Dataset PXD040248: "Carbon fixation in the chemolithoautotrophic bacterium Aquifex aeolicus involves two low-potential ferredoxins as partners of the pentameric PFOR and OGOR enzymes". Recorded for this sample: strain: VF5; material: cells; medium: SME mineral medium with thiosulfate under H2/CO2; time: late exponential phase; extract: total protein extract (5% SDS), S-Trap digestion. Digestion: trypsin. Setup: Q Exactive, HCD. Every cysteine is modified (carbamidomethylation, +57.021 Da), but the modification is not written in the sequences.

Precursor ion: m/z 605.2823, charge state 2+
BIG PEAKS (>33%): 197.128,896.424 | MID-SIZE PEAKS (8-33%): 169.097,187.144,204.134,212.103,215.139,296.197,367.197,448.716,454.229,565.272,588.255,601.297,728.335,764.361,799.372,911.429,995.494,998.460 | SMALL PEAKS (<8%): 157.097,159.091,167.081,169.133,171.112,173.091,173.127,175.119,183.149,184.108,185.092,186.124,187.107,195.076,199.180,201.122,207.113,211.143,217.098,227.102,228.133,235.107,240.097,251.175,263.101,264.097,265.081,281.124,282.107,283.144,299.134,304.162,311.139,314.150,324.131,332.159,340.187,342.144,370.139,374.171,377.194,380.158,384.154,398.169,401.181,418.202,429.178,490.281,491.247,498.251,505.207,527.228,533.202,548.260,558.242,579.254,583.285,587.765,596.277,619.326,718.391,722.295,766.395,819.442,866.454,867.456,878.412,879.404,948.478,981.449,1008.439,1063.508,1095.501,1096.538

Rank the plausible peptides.
NPSFYFSYGK (0.99)

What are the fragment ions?
204.134 [y_2]; 367.197 [y_3]; 454.229 [y_4]; 601.297 [y_5]; 764.361 [y_6]; 911.429 [y_7]; 998.460 [y_8]; 548.260 [y_9(2+)]; 212.103 [b_2]; 299.134 [b_3]; 186.124 [y_2-H2O]; 187.107 [y_2-NH3]; 583.285 [y_5-H2O]; 374.171 [y_6-NH3(2+)]; 195.076 [b_2-NH3]; 281.124 [b_3-H2O]; 282.107 [b_3-NH3]; 429.178 [b_4-NH3]; 184.108 [a_2]; 596.277 [prec-H2O(2+)]; 314.150 [int. PSF-H2O]; 332.159 [int. PSF]; 380.158 [int. SFY-H2O]; 398.169 [int. SFY]